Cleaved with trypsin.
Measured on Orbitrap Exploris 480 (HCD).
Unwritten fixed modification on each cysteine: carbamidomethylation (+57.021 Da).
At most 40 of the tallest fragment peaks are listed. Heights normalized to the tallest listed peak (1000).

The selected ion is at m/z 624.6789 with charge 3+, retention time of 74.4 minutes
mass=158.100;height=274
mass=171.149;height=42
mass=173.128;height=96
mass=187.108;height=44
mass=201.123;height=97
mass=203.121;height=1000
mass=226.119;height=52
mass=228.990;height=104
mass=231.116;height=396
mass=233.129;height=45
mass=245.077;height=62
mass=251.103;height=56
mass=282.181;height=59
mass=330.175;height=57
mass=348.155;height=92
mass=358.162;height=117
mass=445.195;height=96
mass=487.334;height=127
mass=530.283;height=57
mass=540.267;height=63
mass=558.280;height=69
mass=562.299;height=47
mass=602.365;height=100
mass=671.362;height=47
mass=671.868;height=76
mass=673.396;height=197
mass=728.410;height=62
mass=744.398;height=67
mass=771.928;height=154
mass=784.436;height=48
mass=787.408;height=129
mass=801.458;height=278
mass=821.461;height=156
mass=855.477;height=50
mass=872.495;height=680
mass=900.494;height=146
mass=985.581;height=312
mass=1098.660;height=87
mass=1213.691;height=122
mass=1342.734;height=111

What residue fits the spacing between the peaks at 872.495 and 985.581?
Subtraction gives 113.086, which matches the residue mass of leucine or isoleucine (L/I) (113.084).

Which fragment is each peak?
173.128 -> int SL-CO; 187.108 -> int VS; 201.123 -> int SL; 203.121 -> a2+; 231.116 -> b2+; 245.077 -> int ED; 358.162 -> int LED; 445.195 -> int SLED; 487.334 -> y4+; 602.365 -> y5+; 671.868 -> y12++; 673.396 -> y6+; 728.410 -> y13++; 771.928 -> y14++; 784.436 -> y7-NH3+; 801.458 -> y7+; 821.461 -> y15++; 855.477 -> y8-NH3+; 872.495 -> y8+; 985.581 -> y9+; 1098.660 -> y10+; 1213.691 -> y11+; 1342.734 -> y12+

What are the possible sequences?
MVVSLEDLLAQADALRK (confidence 0.99)